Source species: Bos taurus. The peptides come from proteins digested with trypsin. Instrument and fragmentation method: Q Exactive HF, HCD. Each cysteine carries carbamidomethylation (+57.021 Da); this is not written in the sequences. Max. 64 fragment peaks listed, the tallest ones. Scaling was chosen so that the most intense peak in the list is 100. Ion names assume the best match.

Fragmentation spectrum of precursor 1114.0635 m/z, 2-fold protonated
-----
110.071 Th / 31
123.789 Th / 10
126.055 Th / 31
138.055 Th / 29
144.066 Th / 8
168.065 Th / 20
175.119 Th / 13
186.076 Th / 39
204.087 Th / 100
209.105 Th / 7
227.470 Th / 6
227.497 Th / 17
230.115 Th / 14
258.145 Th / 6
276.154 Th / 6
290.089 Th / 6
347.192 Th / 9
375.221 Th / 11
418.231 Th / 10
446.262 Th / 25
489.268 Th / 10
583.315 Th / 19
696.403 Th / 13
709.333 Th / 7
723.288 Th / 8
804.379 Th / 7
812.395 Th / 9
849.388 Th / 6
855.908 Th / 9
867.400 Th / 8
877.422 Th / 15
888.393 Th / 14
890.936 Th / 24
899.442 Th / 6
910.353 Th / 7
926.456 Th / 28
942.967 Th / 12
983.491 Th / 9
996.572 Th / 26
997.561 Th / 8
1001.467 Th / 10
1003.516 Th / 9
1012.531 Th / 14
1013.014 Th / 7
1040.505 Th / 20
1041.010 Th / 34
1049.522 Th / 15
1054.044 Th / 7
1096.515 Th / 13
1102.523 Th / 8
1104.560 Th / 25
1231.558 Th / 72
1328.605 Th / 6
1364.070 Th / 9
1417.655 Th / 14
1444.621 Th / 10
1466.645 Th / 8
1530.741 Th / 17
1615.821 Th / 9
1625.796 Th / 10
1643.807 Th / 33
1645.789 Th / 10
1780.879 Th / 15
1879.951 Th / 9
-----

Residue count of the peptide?
It contains 20 residues.

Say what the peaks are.
276.154 -> y2 +EK; 347.192 -> y3 +A; 418.231 -> y4 +A; 489.268 -> y5 +A; 996.572 -> y10; 888.393 -> b7; 1001.467 -> b8 +I; 1102.523 -> b9 +T; 1231.558 -> b10 +E; 1328.605 -> b11 +P; 1625.796 -> b14 +PSI; 1041.010 -> b19 2+; 258.145 -> y2-H2O; 804.379 -> b14-H2O 2+

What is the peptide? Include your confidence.
VWSRDEDITEPPSILAAAEK
Reliability: 99%

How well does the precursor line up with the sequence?
The deviation from the calculated m/z of 1114.0657 is -2.0 ppm.

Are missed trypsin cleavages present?
1 missed, following R4.

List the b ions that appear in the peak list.
b7, b8, b9, b10, b11, b14 and b19.